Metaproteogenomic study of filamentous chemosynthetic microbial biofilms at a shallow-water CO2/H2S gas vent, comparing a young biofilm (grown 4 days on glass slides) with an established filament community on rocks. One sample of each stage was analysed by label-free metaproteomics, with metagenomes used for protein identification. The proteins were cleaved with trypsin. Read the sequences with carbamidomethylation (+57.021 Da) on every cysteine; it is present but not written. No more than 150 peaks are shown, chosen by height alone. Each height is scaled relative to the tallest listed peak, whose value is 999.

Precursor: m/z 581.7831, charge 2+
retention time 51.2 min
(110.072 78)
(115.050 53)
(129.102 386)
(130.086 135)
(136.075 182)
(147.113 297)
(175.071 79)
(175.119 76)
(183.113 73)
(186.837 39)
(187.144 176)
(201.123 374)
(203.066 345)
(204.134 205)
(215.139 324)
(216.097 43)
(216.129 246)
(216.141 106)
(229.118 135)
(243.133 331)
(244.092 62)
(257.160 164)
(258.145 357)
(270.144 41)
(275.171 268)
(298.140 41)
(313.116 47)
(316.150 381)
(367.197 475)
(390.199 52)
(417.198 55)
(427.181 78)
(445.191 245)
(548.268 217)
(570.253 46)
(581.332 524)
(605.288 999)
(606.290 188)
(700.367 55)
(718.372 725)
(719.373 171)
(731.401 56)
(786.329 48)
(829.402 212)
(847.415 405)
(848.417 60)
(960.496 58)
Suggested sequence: SDIEIGGTDQK
Chance of being right: 99%
PTMs: none; Intensity explained: 76%; Cleavages seen: 8 of 10; Precursor neutral mass: 1161.552 Da
Peak annotations: internal GG (115.050); y1-H2O (129.102); y1-NH3 (130.086); y1 (147.113); a2 (175.071); internal DI-CO (201.123); b2 (203.066); internal IE-CO (215.139); internal GGT (216.097); internal IE-CO+i (216.141); internal DI (229.118); internal IE (243.133); internal DQ (244.092); y2-H2O (257.160); y2-NH3 (258.145); y2 (275.171); b3-H2O (298.140); b3 (316.150); y3 (390.199); a4 (417.198); b4-H2O (427.181); b4 (445.191); y5 (548.268); y6 (605.288); y6+i (606.290); y7-H2O (700.367); y7 (718.372); y7+i (719.373); y8-H2O (829.402); y8 (847.415); y8+i (848.417); y9 (960.496)